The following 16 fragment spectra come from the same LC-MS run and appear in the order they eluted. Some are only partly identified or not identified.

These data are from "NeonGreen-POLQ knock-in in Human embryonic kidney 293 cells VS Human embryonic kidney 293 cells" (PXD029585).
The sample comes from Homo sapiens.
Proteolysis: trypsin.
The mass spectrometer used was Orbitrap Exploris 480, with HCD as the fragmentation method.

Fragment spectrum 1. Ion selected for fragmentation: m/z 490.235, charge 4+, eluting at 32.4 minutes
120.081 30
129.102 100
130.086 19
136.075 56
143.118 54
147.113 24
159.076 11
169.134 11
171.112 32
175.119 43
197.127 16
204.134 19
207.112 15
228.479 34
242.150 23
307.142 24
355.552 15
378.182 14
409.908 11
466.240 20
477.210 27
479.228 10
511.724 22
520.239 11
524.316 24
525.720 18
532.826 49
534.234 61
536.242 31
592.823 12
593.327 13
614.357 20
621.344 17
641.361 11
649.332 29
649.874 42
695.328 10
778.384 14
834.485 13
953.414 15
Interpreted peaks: 147.113 -> y1+, 204.134 -> y2+, 307.142 -> y3+, 378.182 -> y4+, 479.228 -> y5+, 536.242 -> y6+, 649.332 -> y7+, 778.384 -> y8+, 159.076 -> b2+, 695.328 -> b6+, 953.414 -> b9+, 477.210 -> b9++, 534.234 -> b10++, 129.102 -> y1-H2O+, 130.086 -> y1-NH3+, 525.720 -> b10-NH3++, 136.075 -> immonium Y
Likeliest peptide: TGVHHYSGNNIELGTACGK
Assignment confidence: almost certain, 99%
PTMs: none
Matched intensity: 47%
Measured neutral mass: 1956.911 Da

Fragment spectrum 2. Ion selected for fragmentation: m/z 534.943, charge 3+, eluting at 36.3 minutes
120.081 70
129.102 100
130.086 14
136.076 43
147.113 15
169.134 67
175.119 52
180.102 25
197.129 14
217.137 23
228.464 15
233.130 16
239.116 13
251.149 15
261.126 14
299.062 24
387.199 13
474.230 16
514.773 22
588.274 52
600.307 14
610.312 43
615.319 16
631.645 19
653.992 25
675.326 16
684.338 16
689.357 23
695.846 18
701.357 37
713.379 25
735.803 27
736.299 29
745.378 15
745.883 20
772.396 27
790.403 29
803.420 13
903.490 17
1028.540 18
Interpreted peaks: 175.119 -> y1+, 803.420 -> y6+, 1028.540 -> y8+, 514.773 -> y8++, 615.319 -> y10++, 745.378 -> y12++, 261.126 -> b2+, 197.129 -> b2-CH4SO+, 233.130 -> a2+, 745.883 -> y12++ M+1
Likeliest peptide: LM(+15.99)ISNPQEKEIER
Assignment confidence: almost certain, 99%
PTMs: oxidation on M2
Matched intensity: 19%
Measured neutral mass: 1601.807 Da

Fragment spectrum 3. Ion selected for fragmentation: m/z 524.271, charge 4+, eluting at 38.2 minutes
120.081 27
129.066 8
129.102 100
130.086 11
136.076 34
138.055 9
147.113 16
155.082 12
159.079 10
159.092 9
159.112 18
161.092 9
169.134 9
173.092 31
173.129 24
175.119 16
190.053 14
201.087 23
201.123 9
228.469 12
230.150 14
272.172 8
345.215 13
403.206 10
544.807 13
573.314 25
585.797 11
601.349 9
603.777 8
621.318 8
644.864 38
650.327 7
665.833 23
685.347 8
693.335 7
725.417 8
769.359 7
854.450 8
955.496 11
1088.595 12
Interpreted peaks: 147.113 -> y1+, 544.807 -> y9++, 601.349 -> y10++, 644.864 -> y11++, 129.102 -> y1-H2O+, 130.086 -> y1-NH3+, 201.123 -> y2-NH3+, 161.092 -> a2+
Likeliest peptide: TSSGDASSLSIEETNKLRAK
Assignment confidence: about even, 60%
Measured neutral mass: 2093.055 Da

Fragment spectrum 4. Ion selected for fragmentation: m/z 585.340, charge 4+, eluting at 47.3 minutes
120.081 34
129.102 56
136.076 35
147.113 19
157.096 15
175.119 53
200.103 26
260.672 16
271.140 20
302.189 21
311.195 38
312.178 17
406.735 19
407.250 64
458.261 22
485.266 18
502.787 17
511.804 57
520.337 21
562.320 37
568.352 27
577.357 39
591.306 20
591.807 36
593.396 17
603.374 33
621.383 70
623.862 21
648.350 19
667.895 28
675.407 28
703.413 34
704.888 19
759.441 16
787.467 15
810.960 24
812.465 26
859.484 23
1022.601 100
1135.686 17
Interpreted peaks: 175.119 -> y1+, 312.178 -> y2+, 562.320 -> y4+, 675.407 -> y5+, 812.465 -> y6+, 406.735 -> y6++, 1022.601 -> y8+, 511.804 -> y8++, 1135.686 -> y9+, 568.352 -> y9++, 667.895 -> y11++, 703.413 -> y12++, 810.960 -> y14++, 859.484 -> y15++, 407.250 -> b3+, 520.337 -> b4+, 260.672 -> b4++, 621.383 -> b5+, 311.195 -> b5++, 502.787 -> b9++, 623.862 -> y10-NH3++, 603.374 -> b5-H2O+, 302.189 -> b5-H2O++, 458.261 -> b8-H2O++, 200.103 -> int. QA, 271.140 -> int. QAA
Likeliest peptide: RLHLTPSQAAQLPLHLHLHR
Assignment confidence: almost certain, 99%
PTMs: none
Matched intensity: 71%
Measured neutral mass: 2337.331 Da

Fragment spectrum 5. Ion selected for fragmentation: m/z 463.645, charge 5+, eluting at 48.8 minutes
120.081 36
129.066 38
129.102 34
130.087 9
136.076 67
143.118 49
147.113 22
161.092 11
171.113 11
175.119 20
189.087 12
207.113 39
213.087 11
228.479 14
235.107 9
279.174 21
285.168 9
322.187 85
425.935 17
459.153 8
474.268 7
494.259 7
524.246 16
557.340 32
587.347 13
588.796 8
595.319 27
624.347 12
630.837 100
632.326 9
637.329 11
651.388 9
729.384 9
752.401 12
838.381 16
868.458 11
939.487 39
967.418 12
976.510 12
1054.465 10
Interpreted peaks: 147.113 -> y1+, 557.340 -> y5+, 279.174 -> y5++, 171.113 -> b2+, 129.102 -> y1-H2O+, 130.087 -> y1-NH3+, 143.118 -> a2+
Likeliest peptide: GLPDMDSSILIHHNGGIPANKK
Assignment confidence: about even, 60%
Measured neutral mass: 2313.189 Da
Probably co-isolated: GAAGRPLELSDFR, charge 3, m/z 463.58; its peaks: 129.066 -> b2+, 175.119 -> y1+, 322.187 -> y2+, 524.246 -> y4+, 637.329 -> y5+, 752.401 -> b8+, 976.510 -> y8+

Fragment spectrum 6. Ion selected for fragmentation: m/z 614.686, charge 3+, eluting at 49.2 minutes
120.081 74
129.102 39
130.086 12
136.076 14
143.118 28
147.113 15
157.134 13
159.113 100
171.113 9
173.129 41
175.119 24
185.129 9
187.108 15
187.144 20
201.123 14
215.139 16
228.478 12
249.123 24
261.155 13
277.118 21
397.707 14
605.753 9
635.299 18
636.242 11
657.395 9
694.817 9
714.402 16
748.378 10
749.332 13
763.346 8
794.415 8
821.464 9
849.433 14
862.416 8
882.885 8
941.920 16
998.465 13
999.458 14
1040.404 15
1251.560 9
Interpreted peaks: 147.113 -> y1+, 261.155 -> y2+, 821.464 -> y14++, 201.123 -> b2+, 714.402 -> b7+, 129.102 -> y1-H2O+, 130.086 -> y1-NH3+, 173.129 -> a2+
Likeliest peptide: SLTINGKEQLLRLDNK
Assignment confidence: highly likely, 90%
PTMs: none
Matched intensity: 21%
Measured neutral mass: 1841.036 Da

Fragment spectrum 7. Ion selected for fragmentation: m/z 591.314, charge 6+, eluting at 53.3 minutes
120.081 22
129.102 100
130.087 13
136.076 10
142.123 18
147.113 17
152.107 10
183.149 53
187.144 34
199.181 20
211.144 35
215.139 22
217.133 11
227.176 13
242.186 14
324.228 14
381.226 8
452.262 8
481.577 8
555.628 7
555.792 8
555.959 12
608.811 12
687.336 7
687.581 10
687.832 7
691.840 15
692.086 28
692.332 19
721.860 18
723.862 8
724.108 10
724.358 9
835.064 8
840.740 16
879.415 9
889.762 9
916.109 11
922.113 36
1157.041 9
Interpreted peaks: 147.113 -> y1+, 381.226 -> y3+, 452.262 -> y4+, 608.811 -> y10++, 721.860 -> y12++, 481.577 -> y12+++, 840.740 -> y22+++, 889.762 -> y23+++, 922.113 -> y24+++, 555.628 -> y29^6, 215.139 -> b2+, 129.102 -> y1-H2O+, 130.087 -> y1-NH3+, 187.144 -> a2+, 324.228 -> int. PLI, 120.081 -> immonium F, 136.076 -> immonium Y, 555.792 -> y29^6 M+1, 555.959 -> y29^6 M+2
Likeliest peptide: LTPLILKPFGNSISRYNGEPEHIERNDAPHK
Assignment confidence: highly likely, 90%
PTMs: none
Matched intensity: 53%
Measured neutral mass: 3541.840 Da

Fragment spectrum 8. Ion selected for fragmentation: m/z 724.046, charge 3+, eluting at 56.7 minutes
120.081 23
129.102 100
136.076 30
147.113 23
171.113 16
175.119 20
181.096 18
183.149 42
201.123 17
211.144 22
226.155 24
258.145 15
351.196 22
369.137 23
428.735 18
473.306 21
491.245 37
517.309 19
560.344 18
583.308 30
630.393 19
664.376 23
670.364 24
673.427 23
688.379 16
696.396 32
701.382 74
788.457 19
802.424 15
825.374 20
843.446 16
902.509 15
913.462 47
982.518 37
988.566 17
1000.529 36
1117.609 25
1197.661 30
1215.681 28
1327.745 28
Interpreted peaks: 147.113 -> y1+, 473.306 -> y4+, 560.344 -> y5+, 673.427 -> y6+, 988.566 -> y9+, 1117.609 -> y10+, 1327.745 -> y12+, 664.376 -> y12++, 129.102 -> y1-H2O+, 369.137 -> b3-NH3+, 825.374 -> b7-H2O+
Likeliest peptide: QEQINTEPLEDTVLSPTKK
Assignment confidence: highly likely, 90%
PTMs: none
Matched intensity: 30%
Measured neutral mass: 2169.116 Da

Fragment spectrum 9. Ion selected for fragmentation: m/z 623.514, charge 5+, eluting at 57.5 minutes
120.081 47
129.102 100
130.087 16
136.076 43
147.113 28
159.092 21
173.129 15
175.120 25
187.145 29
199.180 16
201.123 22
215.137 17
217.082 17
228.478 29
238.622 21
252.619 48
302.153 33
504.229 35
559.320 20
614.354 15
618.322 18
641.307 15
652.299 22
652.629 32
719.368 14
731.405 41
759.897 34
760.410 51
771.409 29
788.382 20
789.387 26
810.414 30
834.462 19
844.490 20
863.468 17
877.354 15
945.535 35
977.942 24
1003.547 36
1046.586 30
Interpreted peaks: 147.113 -> y1+, 618.322 -> y5+, 731.405 -> y6+, 844.490 -> y7+, 945.535 -> y8+, 1046.586 -> y9+, 810.414 -> y14++, 504.229 -> b5+, 252.619 -> b5++, 302.153 -> b6++, 977.942 -> b18++, 652.299 -> b18+++, 129.102 -> y1-H2O+, 130.087 -> y1-NH3+, 789.387 -> b15-H2O++, 187.145 -> int. LT-CO, 215.137 -> int. LT, 217.082 -> int. ES, 120.081 -> immonium F, 652.629 -> b18+++ M+1
Likeliest peptide: HGATHVFASKESELTDEDITTILERGEK
Assignment confidence: highly likely, 90%
PTMs: none
Matched intensity: 58%
Measured neutral mass: 3112.534 Da

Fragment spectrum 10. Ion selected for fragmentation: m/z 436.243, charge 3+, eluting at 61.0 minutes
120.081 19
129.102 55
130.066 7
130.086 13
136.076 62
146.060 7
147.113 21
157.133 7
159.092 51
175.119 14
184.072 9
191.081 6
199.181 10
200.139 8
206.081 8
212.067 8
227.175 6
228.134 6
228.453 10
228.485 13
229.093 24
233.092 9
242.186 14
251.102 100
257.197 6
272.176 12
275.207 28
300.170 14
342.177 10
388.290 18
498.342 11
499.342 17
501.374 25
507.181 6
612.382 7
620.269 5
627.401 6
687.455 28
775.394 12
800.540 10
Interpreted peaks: 147.113 -> y1+, 275.207 -> y2+, 388.290 -> y3+, 501.374 -> y4+, 687.455 -> y5+, 800.540 -> y6+, 507.181 -> b4+, 620.269 -> b5+, 129.102 -> y1-H2O+, 130.086 -> y1-NH3+, 257.197 -> y2-H2O+, 251.102 -> a2+, 199.181 -> int. II-CO, 200.139 -> int. NL-CO, 227.175 -> int. II, 228.134 -> int. NL, 229.093 -> int. NN, 242.186 -> int. IK, 272.176 -> int. LW-CO, 300.170 -> int. LW, 342.177 -> int. NNL, 136.076 -> immonium Y, 159.092 -> immonium W
Likeliest peptide: DYNNLWIIKK
Assignment confidence: almost certain, 99%
PTMs: none
Matched intensity: 76%
Measured neutral mass: 1305.707 Da

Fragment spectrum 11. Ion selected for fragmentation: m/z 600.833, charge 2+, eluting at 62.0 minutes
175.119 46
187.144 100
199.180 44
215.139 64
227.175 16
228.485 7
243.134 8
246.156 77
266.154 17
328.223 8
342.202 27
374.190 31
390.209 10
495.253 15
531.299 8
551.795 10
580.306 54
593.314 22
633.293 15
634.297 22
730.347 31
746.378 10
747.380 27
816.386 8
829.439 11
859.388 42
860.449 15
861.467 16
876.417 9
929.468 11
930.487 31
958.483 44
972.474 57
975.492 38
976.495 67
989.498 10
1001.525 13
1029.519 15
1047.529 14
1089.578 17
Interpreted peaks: 175.119 -> y1+, 246.156 -> y2+, 390.209 -> y4+, 633.293 -> y6+, 746.378 -> y7+, 227.175 -> b2+, 342.202 -> b3+, 199.180 -> a2+
Likeliest peptide: ILDLLNEGSAR
Assignment confidence: almost certain, 99%
PTMs: none
Matched intensity: 22%
Measured neutral mass: 1199.651 Da

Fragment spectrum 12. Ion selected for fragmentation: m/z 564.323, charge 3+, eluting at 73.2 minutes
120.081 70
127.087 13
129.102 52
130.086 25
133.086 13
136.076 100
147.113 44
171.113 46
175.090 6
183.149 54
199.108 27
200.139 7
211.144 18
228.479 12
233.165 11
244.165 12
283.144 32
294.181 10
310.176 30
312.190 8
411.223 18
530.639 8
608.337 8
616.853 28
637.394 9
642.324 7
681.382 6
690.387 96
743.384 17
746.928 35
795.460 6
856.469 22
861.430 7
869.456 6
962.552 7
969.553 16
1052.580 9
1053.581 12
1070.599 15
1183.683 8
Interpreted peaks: 147.113 -> y1+, 310.176 -> y2+, 411.223 -> y3+, 637.394 -> y5+, 962.552 -> y8+, 616.853 -> y11++, 690.387 -> y12++, 746.928 -> y13++, 795.460 -> y14++, 530.639 -> y14+++, 199.108 -> b2+, 312.190 -> b3+, 129.102 -> y1-H2O+, 130.086 -> y1-NH3+, 608.337 -> y11-NH3++, 681.382 -> y12-H2O++, 294.181 -> b3-H2O+, 171.113 -> a2+, 183.149 -> int. PI-CO, 211.144 -> int. PI, 120.081 -> immonium F, 136.076 -> immonium Y
Likeliest peptide: TPIFGGRPLDILTYK
Assignment confidence: almost certain, 99%
PTMs: none
Matched intensity: 76%
Measured neutral mass: 1689.947 Da

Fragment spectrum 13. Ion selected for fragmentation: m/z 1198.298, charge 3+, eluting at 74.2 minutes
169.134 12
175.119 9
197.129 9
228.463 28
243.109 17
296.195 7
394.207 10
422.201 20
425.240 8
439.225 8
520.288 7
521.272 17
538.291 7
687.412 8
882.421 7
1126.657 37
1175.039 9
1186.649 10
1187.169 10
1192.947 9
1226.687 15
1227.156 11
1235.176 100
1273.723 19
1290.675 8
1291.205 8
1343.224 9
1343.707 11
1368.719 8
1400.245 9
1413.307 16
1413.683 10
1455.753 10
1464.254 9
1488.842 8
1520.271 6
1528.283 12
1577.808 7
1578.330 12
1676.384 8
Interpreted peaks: 175.119 -> y1+, 687.412 -> y6+, 1126.657 -> y10+, 1273.723 -> y11+, 1488.842 -> y13+, 1186.649 -> y22++, 1235.176 -> y23++, 1528.283 -> y28++, 1577.808 -> y29++, 243.109 -> b2+, 439.225 -> b4+, 538.291 -> b5+, 1290.675 -> y24-NH3++, 422.201 -> b4-NH3+, 520.288 -> b5-H2O+, 521.272 -> b5-NH3+, 169.134 -> int. PV-CO, 197.129 -> int. PV, 296.195 -> int. PVV, 425.240 -> int. PVVE
Likeliest peptide: QNPVVEQNSQPPSGLSSNQLSKFPTQISLAQLR
Assignment confidence: highly likely, 90%
PTMs: none
Matched intensity: 60%
Measured neutral mass: 3591.872 Da

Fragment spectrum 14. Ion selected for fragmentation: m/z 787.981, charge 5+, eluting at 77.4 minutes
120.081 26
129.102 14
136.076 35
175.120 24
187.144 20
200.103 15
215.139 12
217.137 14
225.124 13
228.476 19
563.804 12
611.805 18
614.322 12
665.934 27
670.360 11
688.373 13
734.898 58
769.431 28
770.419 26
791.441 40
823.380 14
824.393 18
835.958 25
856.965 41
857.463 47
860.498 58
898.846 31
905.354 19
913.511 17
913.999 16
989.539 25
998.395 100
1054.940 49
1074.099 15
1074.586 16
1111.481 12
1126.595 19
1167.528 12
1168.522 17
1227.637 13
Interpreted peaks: 175.120 -> y1+, 860.498 -> y7+, 989.539 -> y8+, 1126.595 -> y9+, 563.804 -> y9++, 1227.637 -> y10+, 614.322 -> y10++, 734.898 -> y13++, 791.441 -> y14++, 856.965 -> y15++, 913.511 -> y16++, 200.103 -> b2+, 823.380 -> b23+++, 120.081 -> immonium F, 857.463 -> y15++ M+1
Likeliest peptide: AQPNHDPNTHHCLCGADADLIMLGLATHEPNFTIIR
Assignment confidence: highly likely, 90%
PTMs: none
Matched intensity: 42%
Measured neutral mass: 3934.869 Da

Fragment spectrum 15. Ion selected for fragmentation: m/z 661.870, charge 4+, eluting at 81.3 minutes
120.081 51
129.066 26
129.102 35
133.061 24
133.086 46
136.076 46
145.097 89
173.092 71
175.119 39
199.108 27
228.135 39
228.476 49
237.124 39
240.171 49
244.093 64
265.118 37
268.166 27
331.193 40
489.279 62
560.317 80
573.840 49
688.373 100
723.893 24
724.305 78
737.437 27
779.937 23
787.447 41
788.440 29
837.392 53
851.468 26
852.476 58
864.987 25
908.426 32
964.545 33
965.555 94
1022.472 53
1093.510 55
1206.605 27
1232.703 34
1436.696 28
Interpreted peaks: 779.937 -> y13++, 864.987 -> y15++, 788.440 -> b7+, 129.102 -> y1-H2O+, 120.081 -> immonium F, 136.076 -> immonium Y
Likeliest peptide: TGFRQVVQGLLSETYLEAHRIVK
Assignment confidence: about even, 60%
Measured neutral mass: 2643.451 Da
Probably co-isolated: TATYITELANALSYCHSK, charge 3, m/z 662.66; its peaks: 173.092 -> b2+, 724.305 -> y6+, 837.392 -> y7+, 908.426 -> y8+, 1022.472 -> y9+, 1093.510 -> y10+

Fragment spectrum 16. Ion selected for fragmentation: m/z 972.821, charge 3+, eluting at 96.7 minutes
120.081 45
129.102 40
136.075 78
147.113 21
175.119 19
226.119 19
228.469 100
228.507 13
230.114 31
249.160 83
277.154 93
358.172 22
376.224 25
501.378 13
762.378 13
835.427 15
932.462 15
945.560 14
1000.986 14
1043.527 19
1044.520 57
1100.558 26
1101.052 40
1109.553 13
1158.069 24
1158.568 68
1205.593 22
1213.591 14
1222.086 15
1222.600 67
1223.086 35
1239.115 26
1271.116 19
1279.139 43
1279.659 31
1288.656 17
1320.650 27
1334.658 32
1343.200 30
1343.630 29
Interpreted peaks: 147.113 -> y1+, 501.378 -> y4+, 945.560 -> y8+, 1205.593 -> y20++, 1271.116 -> y21++, 1320.650 -> y22++, 277.154 -> b2+, 376.224 -> b3+, 129.102 -> y1-H2O+, 1239.115 -> y21-CH4SO++, 1288.656 -> y22-CH4SO++, 249.160 -> a2+, 120.081 -> immonium F, 136.075 -> immonium Y
Likeliest peptide: YLVMDEADRILNM(+15.99)DFETEVDKILK
Assignment confidence: highly likely, 85%
PTMs: oxidation on M13
Matched intensity: 39%
Measured neutral mass: 2915.441 Da